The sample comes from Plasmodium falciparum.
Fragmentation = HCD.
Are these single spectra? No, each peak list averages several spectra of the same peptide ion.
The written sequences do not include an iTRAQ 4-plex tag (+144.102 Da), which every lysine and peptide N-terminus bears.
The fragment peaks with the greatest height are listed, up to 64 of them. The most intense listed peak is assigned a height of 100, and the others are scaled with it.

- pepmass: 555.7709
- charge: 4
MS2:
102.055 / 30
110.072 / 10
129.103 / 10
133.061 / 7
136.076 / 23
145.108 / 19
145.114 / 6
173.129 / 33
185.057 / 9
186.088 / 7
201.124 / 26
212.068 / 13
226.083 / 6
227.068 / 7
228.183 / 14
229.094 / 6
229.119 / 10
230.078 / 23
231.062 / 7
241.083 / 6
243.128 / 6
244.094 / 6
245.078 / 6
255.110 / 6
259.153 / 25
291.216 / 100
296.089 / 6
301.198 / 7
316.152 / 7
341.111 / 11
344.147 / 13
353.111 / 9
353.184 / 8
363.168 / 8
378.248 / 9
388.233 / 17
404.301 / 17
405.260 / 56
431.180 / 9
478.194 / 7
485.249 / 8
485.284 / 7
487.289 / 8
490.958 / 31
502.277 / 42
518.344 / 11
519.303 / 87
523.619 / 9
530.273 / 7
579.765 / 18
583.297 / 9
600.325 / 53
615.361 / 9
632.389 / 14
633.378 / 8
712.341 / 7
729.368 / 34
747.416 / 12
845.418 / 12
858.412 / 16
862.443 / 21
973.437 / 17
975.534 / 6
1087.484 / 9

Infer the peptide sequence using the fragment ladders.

The precursor at m/z 555.7709, charge 4+, has a neutral mass of 2219.054 Da.

y ions read from the C-terminal end; the starting point is water plus a proton (19.018):
y1 291.216: +272.198 = K(+144.10)
y2 405.260: +114.044 = N
y3 519.303: +114.043 = N
y4 632.389: +113.086 = L/I
y5 747.416: +115.027 = D
y6 862.443: +115.027 = D
y7 975.534: +113.091 = L/I
Taking the last y ion from MH+ leaves 1244.53 = an unresolved gap

Reading the b ions from the N-terminus, with a proton (1.007) as the start:
b1 259.153: +258.146 = N with the terminal +144.10
b ion 600.325: +341.172 = an unresolved gap
b ion 729.368: +129.043 = E
b ion 858.412: +129.044 = E
b ion 973.437: +115.025 = D
b ion 1087.484: +114.047 = N

From b 1087.484, y 975.534 and the neutral mass: 158.05 = tentatively A + S, or G + T, order unknown

That gives N<341.172>EEDN<158.05>LDDLNNK; these steps do not settle the rest. Any L could be I.

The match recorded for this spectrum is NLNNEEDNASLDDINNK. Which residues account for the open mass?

341.172: LNN, 341.170 by calculation
158.05: AS, 158.069 by calculation
Peptide mass: 2219.055 Da (calculated).

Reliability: high, 99%
Ion assignments:
mz,ion
102.055,imm. E
145.108,tag ion
173.129,SL-CO internal
186.088,NA internal
201.124,SL internal
226.083,NE-H2O internal
227.068,ED-H2O internal
229.094,NN internal
229.119,LD internal
230.078,DN internal
231.062,DD internal
244.094,NE internal
245.078,ED internal
259.153,b1
291.216,y1
316.152,SLD internal
344.147,LDD internal
388.233,y2-NH3
405.260,y2
431.180,SLDD internal
502.277,y3-NH3
519.303,y3
583.297,b4-NH3
600.325,b4
615.361,y4-NH3
632.389,y4
712.341,b5-NH3
729.368,b5
747.416,y5
845.418,y6-NH3
858.412,b6
862.443,y6
973.437,b7
975.534,y7
1087.484,b8